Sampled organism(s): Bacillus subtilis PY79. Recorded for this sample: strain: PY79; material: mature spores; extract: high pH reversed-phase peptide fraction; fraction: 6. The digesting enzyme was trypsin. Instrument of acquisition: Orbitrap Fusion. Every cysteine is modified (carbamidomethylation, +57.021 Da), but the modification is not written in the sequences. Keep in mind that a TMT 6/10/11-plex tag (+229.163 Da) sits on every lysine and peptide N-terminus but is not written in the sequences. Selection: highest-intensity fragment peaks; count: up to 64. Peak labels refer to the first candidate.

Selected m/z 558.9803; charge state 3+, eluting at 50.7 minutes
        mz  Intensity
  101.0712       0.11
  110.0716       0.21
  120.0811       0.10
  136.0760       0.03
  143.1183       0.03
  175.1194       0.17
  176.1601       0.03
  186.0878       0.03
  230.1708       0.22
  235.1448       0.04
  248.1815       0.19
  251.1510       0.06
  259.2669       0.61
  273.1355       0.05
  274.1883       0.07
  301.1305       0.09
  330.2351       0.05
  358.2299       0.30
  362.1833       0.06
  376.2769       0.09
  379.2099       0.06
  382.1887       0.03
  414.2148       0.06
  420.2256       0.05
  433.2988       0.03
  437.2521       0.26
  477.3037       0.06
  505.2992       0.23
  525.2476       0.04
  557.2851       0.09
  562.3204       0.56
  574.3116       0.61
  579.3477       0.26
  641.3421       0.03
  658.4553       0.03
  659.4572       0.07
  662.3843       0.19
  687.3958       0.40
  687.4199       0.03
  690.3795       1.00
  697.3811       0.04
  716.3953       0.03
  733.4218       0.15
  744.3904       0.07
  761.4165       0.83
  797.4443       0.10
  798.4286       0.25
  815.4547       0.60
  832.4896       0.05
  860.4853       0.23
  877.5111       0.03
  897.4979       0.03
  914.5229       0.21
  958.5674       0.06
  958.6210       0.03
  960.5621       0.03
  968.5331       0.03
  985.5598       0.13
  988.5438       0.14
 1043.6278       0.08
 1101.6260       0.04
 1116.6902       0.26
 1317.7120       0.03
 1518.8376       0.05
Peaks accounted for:
imm(Q)	101.0712
imm(H)	110.0716
imm(F)	120.0811
imm(Y)	136.0760
y(1)	175.1194
internal GQ	186.0878
intact tag	230.1708
internal LH	251.1510
internal HY-CO	273.1355
y(2)	274.1883
internal HY	301.1305
a(1)	330.2351
b(1)	358.2299
internal QLH	379.2099
internal LHY	414.2148
y(3)-NH3	420.2256
y(3)	437.2521
a(2)	477.3037
b(2)	505.2992
y(4)-NH3	557.2851
b(3)	562.3204
y(4)	574.3116
a(4)	662.3843
y(5)	687.3958
b(4)	690.3795
a(5)	733.4218
b(5)-NH3	744.3904
b(5)	761.4165
y(6)-NH3	798.4286
y(6)	815.4547
a(6)	832.4896
b(6)	860.4853
y(7)-NH3	897.4979
y(7)	914.5229
y(8)-NH3	968.5331
y(8)	985.5598
b(7)	988.5438
b(8)	1101.6260
y(11)	1317.7120
Match: QFGQAVQLHYVR [99%]
Modifications: only the fixed ones
Calculated monoisotopic mass: 1673.9205 Da
Bond coverage: 11 of 11
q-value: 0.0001
Organism: Bacillus subtilis
Measured neutral mass: 1673.919 Da